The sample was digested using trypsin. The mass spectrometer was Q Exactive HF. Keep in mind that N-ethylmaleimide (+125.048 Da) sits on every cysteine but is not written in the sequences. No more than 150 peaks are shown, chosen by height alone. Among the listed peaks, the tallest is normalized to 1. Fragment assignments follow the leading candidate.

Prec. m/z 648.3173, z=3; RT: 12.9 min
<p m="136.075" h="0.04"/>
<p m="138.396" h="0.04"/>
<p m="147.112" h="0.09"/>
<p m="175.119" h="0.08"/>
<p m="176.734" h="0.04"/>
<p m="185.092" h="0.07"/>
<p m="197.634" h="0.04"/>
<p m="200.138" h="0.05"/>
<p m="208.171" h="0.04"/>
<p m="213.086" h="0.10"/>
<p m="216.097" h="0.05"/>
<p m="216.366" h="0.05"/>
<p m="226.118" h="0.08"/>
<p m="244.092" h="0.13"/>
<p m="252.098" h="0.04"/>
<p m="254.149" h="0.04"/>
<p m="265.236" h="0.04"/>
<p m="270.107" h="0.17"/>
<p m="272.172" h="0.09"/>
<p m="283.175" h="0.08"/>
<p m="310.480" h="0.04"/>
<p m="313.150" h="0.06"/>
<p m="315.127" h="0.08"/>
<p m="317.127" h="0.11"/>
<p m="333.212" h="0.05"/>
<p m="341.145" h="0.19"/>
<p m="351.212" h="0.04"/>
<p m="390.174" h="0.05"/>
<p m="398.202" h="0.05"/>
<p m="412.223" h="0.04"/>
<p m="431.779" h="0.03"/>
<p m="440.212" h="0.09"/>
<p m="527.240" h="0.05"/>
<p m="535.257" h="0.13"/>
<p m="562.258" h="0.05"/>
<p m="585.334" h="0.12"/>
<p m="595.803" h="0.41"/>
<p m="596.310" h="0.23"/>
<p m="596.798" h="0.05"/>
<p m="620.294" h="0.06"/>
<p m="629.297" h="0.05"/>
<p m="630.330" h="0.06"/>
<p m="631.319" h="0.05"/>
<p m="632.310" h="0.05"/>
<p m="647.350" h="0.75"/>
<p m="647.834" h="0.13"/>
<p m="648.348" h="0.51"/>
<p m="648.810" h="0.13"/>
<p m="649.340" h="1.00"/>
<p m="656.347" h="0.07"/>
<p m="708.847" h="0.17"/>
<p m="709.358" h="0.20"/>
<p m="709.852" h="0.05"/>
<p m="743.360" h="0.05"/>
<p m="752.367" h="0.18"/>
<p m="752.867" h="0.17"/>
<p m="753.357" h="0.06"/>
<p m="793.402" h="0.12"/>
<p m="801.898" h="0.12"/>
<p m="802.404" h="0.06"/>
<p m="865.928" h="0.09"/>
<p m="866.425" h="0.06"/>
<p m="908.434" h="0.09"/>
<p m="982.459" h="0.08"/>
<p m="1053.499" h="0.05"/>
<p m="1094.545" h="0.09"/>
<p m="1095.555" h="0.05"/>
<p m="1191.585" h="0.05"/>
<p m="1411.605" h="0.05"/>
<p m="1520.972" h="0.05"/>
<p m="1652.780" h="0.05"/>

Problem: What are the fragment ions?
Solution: 175.119 y1 | 185.092 a2 | 213.086 b2 | 226.118 PGA internal | 252.098 b3-H2O | 270.107 b3 | 283.175 PGK internal | 313.150 a4 | 341.145 b4 | 398.202 PGKD internal | 440.212 b5 | 527.240 b6 | 535.257 PGKDH internal | 595.803 y12^2 | 596.310 y12^2 M+1 | 656.347 y7 | 708.847 y14^2 | 743.360 y15-H2O^2 | 752.367 y15^2 | 752.867 y15^2 M+1 | 793.402 y8 | 801.898 y16^2 | 802.404 y16^2 M+1 | 865.928 y18^2 | 866.425 y18^2 M+1 | 908.434 y9

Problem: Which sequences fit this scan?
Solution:
#1 DPGAVSPEPGKDHAAQGPGR [99%]

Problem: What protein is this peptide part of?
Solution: Myosin light chain kinase 3 (Mylk3, E9PT87), residues 417 to 436; number of other genes with the same peptide: 1.